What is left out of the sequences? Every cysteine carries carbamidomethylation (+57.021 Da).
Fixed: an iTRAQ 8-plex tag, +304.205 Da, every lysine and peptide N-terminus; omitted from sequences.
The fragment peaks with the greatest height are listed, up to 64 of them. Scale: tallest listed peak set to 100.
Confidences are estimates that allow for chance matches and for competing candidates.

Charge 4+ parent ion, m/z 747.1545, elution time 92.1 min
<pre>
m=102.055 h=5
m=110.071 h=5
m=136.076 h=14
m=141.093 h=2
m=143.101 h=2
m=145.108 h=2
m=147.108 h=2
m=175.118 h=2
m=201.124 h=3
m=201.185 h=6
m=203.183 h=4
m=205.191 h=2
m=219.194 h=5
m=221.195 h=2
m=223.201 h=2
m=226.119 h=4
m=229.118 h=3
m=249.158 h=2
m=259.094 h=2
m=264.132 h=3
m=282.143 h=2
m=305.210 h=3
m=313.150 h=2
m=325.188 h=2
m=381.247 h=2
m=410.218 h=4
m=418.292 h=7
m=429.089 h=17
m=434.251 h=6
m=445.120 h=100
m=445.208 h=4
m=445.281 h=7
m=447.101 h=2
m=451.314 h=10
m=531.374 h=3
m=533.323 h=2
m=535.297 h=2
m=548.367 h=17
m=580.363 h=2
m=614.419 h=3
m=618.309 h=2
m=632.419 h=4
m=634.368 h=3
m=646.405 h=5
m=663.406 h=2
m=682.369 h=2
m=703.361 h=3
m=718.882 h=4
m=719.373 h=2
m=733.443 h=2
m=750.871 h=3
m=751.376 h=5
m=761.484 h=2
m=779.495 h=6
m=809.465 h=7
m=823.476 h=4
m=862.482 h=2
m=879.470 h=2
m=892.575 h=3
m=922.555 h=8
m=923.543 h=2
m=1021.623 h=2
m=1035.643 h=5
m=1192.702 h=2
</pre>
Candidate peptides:
1) ILTFLESTYIPPSYISEM[+15.9949]EK 0.90
Modified residues: oxidation on M18
Elemental formula: C124[13C]14H217N27[15N]2O41S
Theoretical neutral mass: 2984.5918 Da
Explained intensity: 21%
Cleavages seen: 9 of 19
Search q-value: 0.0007
Observed mass: 2984.589 Da
Order taken from the database: S7-I10, P11-M18
Fragment annotation: {"y1": 451.314, "y2": 580.363, "y10^2": 750.871, "b1": 418.292, "b2": 531.374, "b3": 632.419, "b4": 779.495, "b5": 892.575, "b6": 1021.623, "y5-CH4SO": 879.470, "y10-CH4SO^2": 718.882, "b3-H2O": 614.419, "b4-H2O": 761.484, "imm E": 102.055, "imm Y": 136.076, "intact tag": 305.210, "y10-CH4SO^2 13C": 719.373}

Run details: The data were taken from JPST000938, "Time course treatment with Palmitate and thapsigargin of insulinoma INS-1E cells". Organism: Rattus rattus. Recorded for this sample: material: INS-1E insulinoma cells; strain: INS-1E. Digest: trypsin. Measured on LTQ Orbitrap Velos (HCD).